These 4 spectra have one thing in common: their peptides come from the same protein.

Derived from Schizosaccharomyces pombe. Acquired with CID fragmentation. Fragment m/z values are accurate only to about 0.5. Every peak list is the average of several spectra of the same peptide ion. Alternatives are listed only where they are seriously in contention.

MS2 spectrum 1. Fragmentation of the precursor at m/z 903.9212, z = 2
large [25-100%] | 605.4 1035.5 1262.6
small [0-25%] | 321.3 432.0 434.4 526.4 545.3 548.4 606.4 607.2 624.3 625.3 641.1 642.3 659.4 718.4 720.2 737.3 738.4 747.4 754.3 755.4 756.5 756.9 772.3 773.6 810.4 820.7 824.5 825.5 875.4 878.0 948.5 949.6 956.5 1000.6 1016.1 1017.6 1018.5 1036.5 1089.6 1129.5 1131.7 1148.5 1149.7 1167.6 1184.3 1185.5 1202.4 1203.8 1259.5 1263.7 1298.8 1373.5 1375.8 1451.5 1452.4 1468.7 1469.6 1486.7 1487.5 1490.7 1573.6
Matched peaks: 321.3 -> y3; 434.4 -> y4; 548.4 -> y5; 605.4 -> y6; 718.4 -> y7; 948.5 -> y9; 1035.5 -> y10; 1148.5 -> y11; 1262.6 -> y12; 1375.8 -> y13; 1490.7 -> y14; 432.0 -> b4; 545.3 -> b5; 659.4 -> b6; 772.3 -> b7; 1089.6 -> b10; 1202.4 -> b11; 1259.5 -> b12; 1373.5 -> b13; 1486.7 -> b14; 1573.6 -> b15; 1017.6 -> y10-18; 1131.7 -> y11-17; 642.3 -> b6-17; 754.3 -> b7-18; 755.4 -> b7-17; 956.5 -> b9-18; 1185.5 -> b11-17; 1468.7 -> b14-18; 1469.6 -> b14-17; 606.4 -> y6 13C; 756.5 -> b7-17 13C; 949.6 -> y9 13C; 1036.5 -> y10 13C; 1149.7 -> y11 13C; 1263.7 -> y12 13C; 1487.5 -> b14 13C
Candidates, best first:
* NDSDLNISDDIGNISSK | high, 99%

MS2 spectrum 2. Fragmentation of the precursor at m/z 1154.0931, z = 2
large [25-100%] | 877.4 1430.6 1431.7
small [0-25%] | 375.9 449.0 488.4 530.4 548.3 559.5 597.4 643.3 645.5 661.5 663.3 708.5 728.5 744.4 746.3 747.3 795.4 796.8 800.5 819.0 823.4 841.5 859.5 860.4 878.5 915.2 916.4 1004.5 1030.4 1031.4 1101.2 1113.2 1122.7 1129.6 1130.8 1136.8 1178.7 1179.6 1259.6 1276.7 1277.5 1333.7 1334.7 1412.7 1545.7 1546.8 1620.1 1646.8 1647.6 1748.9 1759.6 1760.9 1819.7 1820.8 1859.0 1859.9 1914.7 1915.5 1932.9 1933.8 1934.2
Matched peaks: 488.4 -> y4; 559.5 -> y5; 800.5 -> y7; 1030.4 -> y9; 1129.6 -> y10; 1276.7 -> y11; 1333.7 -> y12; 1430.6 -> y13; 1545.7 -> y14; 1646.8 -> y15; 1759.6 -> y16; 1859.0 -> y17; 548.3 -> b5; 661.5 -> b6; 877.4 -> b8; 1031.4 -> b10; 1178.7 -> b11; 1277.5 -> b12; 1748.9 -> b16; 1819.7 -> b17; 1932.9 -> b18; 1412.7 -> y13-18; 643.3 -> b6-18; 744.4 -> b7-18; 859.5 -> b8-18; 860.4 -> b8-18 13C; 878.5 -> b8 13C; 1179.6 -> b11 13C; 1334.7 -> y12 13C; 1431.7 -> y13 13C; 1546.8 -> y14 13C; 1820.8 -> b17 13C; 1859.9 -> y17 13C; 1933.8 -> b18 13C
Candidates, best first:
* ITSM[+15.9949]VLTDPGFVDDLQAIVEK | high, 99%

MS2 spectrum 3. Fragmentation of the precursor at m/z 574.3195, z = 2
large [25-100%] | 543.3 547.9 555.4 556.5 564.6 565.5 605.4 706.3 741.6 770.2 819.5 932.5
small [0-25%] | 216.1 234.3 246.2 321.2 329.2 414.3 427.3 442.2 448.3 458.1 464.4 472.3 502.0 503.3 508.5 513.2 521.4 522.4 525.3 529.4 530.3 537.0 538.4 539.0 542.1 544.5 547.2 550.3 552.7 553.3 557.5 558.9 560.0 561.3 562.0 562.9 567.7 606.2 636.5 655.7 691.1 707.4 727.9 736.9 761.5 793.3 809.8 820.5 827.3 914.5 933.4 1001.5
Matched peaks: 321.2 -> y3; 605.4 -> y6; 706.3 -> y7; 819.5 -> y8; 932.5 -> y9; 216.1 -> b2; 329.2 -> b3; 442.2 -> b4; 543.3 -> b5; 914.5 -> b9; 1001.5 -> b10; 525.3 -> b5-18; 414.3 -> a4; 565.5 -> p-18^2+; 707.4 -> y7 13C; 820.5 -> y8 13C; 933.4 -> y9 13C
Candidates, best first:
* SQILTGNISSK | high, 99%

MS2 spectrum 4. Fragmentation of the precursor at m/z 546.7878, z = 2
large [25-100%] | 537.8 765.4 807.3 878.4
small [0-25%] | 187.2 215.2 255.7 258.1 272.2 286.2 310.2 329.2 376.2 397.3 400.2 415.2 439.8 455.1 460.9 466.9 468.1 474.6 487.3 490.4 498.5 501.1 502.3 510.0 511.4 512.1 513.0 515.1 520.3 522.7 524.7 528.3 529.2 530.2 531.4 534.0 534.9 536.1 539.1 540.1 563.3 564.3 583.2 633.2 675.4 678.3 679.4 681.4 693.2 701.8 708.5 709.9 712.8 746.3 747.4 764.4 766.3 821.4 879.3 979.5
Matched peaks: 272.2 -> y2; 329.2 -> y3; 400.2 -> y4; 563.3 -> y5; 678.3 -> y6; 765.4 -> y7; 878.4 -> y8; 439.8 -> y8^2+; 979.5 -> y9; 490.4 -> y9^2+; 215.2 -> b2; 415.2 -> b4; 764.4 -> b7; 821.4 -> b8; 310.2 -> b3-18; 397.3 -> b4-18; 675.4 -> b6-18; 746.3 -> b7-18; 187.2 -> a2; 537.8 -> p-18^2+; 564.3 -> y5 13C; 679.4 -> y6 13C; 766.3 -> y7 13C; 879.3 -> y8 13C
Candidates, best first:
* ITISDYAGPR | high, 99%

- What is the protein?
  U3 small nucleolar RNA-associated protein 6 (utp6, O60188).

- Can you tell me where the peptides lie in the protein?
  ITISDYAGPR (81-90), SQILTGNISSK (197-207), NDSDLNISDDIGNISSK (249-265), ITSMVLTDPGFVDDLQAIVEK (381-401).

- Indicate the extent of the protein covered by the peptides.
  59 of 488 residues, which is 12%.